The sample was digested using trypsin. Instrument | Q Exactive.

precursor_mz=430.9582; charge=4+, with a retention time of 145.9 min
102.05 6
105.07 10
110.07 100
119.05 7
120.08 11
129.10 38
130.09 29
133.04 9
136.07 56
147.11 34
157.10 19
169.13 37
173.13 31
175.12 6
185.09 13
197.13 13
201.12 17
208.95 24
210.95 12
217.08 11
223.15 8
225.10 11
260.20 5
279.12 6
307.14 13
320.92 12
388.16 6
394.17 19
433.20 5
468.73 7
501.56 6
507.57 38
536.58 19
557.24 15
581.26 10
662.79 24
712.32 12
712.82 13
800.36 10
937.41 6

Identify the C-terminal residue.
Lysine, written K.

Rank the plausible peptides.
ISPVYSHHSGVYSC[Carbamidomethyl]K - confident, 99%

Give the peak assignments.
imm(H) at 110.07, imm(Y) at 136.07, y1-H2O at 129.10, y13^3 at 507.57, int. PV-CO at 169.13, y1 at 147.11, a2 at 173.13, y1-NH3 at 130.09, y11^2 at 662.79, int. GV at 157.10, y14^3 at 536.58, y3 at 394.17, b2 at 201.12, y4 at 557.24, y2 at 307.14, y12^2+i at 712.82, int. SP at 185.09, int. PV at 197.13, y12^2 at 712.32, int. SH at 225.10, y10^2 at 581.26, y7 at 800.36, imm(C(cam)) at 133.04, y8 at 937.41, int. YSH at 388.16, y4^2 at 279.12